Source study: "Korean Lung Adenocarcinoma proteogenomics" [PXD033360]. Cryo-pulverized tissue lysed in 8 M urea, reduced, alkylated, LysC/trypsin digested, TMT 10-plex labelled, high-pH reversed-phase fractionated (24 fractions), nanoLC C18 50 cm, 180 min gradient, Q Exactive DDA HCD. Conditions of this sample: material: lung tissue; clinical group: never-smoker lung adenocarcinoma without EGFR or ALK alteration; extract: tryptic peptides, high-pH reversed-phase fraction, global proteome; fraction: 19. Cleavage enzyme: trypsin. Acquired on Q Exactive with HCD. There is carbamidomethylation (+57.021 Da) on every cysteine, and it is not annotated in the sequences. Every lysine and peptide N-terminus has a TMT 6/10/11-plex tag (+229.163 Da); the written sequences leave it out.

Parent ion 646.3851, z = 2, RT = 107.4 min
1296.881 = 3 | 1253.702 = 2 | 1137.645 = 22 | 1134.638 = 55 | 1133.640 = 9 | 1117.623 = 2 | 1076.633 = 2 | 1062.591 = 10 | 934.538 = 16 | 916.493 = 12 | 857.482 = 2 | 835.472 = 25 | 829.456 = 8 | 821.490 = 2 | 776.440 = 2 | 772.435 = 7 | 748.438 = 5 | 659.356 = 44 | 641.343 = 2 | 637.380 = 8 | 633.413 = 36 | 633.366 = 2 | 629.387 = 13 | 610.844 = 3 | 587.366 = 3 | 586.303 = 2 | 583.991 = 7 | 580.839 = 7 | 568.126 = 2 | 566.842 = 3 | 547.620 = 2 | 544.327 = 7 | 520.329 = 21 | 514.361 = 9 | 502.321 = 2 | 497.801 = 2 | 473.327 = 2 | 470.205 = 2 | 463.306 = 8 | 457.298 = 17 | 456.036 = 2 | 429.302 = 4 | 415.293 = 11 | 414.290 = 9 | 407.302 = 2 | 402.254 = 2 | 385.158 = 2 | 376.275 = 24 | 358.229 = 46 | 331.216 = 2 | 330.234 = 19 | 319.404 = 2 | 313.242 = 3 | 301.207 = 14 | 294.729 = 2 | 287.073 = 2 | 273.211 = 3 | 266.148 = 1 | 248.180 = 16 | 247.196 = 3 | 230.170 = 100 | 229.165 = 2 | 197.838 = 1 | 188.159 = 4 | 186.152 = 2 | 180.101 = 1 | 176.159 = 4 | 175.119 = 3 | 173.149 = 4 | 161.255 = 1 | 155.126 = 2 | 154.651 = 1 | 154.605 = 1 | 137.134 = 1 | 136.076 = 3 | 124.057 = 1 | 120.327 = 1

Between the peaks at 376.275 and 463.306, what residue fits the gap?
The residue matching the gap of 87.031 is serine (S), residue mass 87.032.

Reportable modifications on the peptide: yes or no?
Modifications to report: none.

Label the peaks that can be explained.
376.275 y1
463.306 y2
520.329 y3
633.413 y4
748.438 y5
835.472 y6
934.538 y7
358.229 b1
457.298 b2
544.327 b3
659.356 b4
772.435 b5
829.456 b6
916.493 b7
502.321 y3-H2O
641.343 b4-H2O
330.234 a1
429.302 a2
637.380 precursor-H2O^2
230.170 tag ion

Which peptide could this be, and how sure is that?
QVSDLGSK
Estimated probability: 0.99

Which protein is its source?
Transforming acidic coiled-coil-containing protein 2 (TACC2, O95359), residues 471 to 478.